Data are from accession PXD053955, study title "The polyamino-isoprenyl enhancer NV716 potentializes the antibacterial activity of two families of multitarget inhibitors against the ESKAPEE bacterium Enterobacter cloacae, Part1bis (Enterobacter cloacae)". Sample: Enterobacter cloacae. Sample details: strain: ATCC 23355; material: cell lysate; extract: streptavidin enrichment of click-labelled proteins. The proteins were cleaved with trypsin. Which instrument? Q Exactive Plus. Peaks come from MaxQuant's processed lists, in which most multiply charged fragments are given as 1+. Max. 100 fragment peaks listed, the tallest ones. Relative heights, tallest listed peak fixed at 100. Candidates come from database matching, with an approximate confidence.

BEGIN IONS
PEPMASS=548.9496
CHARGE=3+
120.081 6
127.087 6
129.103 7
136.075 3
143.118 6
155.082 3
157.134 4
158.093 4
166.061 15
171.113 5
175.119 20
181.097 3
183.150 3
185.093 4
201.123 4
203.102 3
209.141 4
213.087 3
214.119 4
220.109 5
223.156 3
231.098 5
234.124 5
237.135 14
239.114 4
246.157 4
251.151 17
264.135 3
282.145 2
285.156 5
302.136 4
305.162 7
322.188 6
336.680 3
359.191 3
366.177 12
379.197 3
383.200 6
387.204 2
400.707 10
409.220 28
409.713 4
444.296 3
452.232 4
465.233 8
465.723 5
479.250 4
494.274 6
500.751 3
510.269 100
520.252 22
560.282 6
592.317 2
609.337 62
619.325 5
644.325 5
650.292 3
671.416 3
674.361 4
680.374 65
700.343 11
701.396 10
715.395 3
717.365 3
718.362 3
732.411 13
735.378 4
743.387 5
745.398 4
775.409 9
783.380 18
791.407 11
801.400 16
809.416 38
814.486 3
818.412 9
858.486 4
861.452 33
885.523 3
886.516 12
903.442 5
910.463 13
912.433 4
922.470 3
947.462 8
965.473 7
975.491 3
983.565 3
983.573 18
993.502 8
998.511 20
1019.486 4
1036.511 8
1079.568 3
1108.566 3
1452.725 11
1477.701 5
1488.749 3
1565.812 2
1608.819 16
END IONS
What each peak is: 175.119 y1, 322.188 y2, 409.220 y3, 510.269 y4, 609.337 y5, 680.374 y6, 809.416 y7, 910.463 y8, 1108.566 y10, 251.151 b2, 366.177 b3, 735.378 b6, 965.473 b8, 1036.511 b9, 158.093 y1-NH3, 305.162 y2-NH3, 791.407 y7-H2O, 993.502 y9-H2O, 520.252 b4-NH3, 717.365 b6-H2O, 359.191 b6-H2O++, 818.412 b7-H2O, 409.713 b7-H2O++, 947.462 b8-H2O, 1019.486 b9-NH3, 1452.725 b13-H2O, 223.156 a2, 143.118 internal-AV-CO, 171.113 internal-AV, 185.093 internal-TT-H2O, 201.123 internal-VT, 203.102 internal-TT, 213.087 internal-TE-H2O, 231.098 internal-TE, 302.136 internal-TEA, 120.081 imm. F
ID: IHDK[Carbamyl]PTTEAVTSFR, probability 0.90
Modified residues: carbamylation on K4
Theoretical neutral mass: 1643.8267 Da
Mass error: +0.1 ppm
Intensity explained: 56%
Species: Enterobacter cloacae
Observed mass: 1643.827 Da